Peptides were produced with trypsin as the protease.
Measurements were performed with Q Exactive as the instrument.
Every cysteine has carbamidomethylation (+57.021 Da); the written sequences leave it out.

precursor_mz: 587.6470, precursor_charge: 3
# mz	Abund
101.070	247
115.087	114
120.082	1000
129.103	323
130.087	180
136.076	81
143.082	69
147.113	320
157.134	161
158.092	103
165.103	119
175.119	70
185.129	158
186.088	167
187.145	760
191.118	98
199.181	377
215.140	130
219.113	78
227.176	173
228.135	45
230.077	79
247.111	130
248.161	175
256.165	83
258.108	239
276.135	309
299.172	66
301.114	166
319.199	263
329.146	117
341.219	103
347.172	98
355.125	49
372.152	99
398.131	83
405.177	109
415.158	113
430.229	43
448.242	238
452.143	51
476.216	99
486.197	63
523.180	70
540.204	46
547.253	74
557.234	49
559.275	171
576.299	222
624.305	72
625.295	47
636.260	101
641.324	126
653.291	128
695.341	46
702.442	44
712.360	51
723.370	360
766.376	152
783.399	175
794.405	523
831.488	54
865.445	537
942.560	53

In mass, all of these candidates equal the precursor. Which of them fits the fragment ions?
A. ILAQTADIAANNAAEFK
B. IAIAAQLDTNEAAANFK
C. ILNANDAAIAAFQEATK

Option C, ILNANDAAIAAFQEATK. A count of matched b and y ions gives 2 for A, 2 for B and 13 for C.

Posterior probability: 99%
Peak identities: 101.070 (imm(Q)), 115.087 (int(AA-28)), 120.082 (imm(F)), 129.103 (y1-18), 130.087 (y1-17), 143.082 (int(AA)), 147.113 (y1), 157.134 (int(AI-28)), 158.092 (int(NA-28)), 185.129 (int(AI)), 186.088 (int(NA)), 191.118 (int(AF-28)), 199.181 (a2), 219.113 (int(AF)), 227.176 (b2), 228.135 (int(LN)), 230.077 (int(ND)), 248.161 (y2), 256.165 (int(AAI)), 258.108 (int(QE)), 276.135 (int(FQ)), 299.172 (int(LNA)), 301.114 (int(AND)), 319.199 (y3), 329.146 (int(QEA)), 341.219 (b3), 347.172 (int(AFQ)), 372.152 (int(ANDA)), 405.177 (int(FQE)), 415.158 (int(NAND)), 430.229 (y4-18), 448.242 (y4), 476.216 (int(AFQE)), 559.275 (y5-17), 576.299 (y5), 624.305 (b6-17), 641.324 (b6), 695.341 (b7-17), 712.360 (b7), 723.370 (y6), 766.376 (b8-17), 783.399 (b8), 794.405 (y7), 865.445 (y8)